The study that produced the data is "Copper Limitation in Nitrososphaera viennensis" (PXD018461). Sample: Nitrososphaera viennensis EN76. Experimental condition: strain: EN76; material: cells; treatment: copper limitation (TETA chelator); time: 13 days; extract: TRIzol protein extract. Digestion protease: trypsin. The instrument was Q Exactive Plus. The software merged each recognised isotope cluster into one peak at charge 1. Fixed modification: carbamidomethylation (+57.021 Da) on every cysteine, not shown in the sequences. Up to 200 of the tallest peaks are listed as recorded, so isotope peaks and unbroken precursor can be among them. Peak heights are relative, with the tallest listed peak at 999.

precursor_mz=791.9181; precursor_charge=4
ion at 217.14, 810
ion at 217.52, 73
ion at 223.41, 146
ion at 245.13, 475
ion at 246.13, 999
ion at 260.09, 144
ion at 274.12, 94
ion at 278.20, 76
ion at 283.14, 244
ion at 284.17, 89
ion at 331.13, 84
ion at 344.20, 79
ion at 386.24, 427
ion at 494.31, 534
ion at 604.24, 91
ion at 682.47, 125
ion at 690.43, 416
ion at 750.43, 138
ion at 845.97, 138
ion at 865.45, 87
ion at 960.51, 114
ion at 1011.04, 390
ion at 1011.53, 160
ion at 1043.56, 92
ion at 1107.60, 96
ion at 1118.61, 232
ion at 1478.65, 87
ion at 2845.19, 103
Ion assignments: a2 217.14 | b2 245.13 | int TND 331.13 | b3 344.20 | y4 386.24 | y7 750.43 | y16++ 845.97 | y8 865.45 | y18++ 960.51 | y19++ 1011.04 | y10 1107.60
Peptide call: MLVDSLGDVTITNDGATILKEIDVQHPAAK
Probability correct: 90%
Precursor error: -0.1 ppm
Intensity explained: 43%
Cleavages seen: 9 of 29
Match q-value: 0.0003
Measured neutral mass: 3163.643 Da